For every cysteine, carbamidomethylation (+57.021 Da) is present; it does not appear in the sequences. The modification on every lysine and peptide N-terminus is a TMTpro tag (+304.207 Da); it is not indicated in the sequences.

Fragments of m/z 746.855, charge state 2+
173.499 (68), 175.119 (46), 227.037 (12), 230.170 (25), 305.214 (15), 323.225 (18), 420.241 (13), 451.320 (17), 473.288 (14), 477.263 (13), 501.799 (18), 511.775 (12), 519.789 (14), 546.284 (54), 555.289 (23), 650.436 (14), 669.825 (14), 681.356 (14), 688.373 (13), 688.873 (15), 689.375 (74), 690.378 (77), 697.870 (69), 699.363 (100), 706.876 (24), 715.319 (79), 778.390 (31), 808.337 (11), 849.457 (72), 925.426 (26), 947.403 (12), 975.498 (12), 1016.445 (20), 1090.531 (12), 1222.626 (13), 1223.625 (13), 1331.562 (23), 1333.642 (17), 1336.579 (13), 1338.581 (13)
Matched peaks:
  175.12 y1
  555.29 y5
  715.32 y6
  1016.45 y9
  477.26 b2
  778.39 b5
  546.28 b3-H2O
  305.21 tag ion
Interpretation: GDSVDCPPEGR
Match confidence: highly likely
Elemental formula: C54[13C]7H98N16[15N]2O23S | Calculated monoisotopic mass: 1491.6948 Da | Bond coverage: 4 of 10 | Protein: CACN subunit beta associated regulatory protein (Cbarp, F1MAS1) | Species: Rattus norvegicus | Order not shown by the fragments: G1-D2, S3-D5, P7-G10

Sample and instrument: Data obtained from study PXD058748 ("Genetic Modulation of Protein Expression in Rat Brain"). Sample: Rattus norvegicus. Protease used: trypsin. Fragmentation by HCD; spectra measured on Orbitrap Fusion.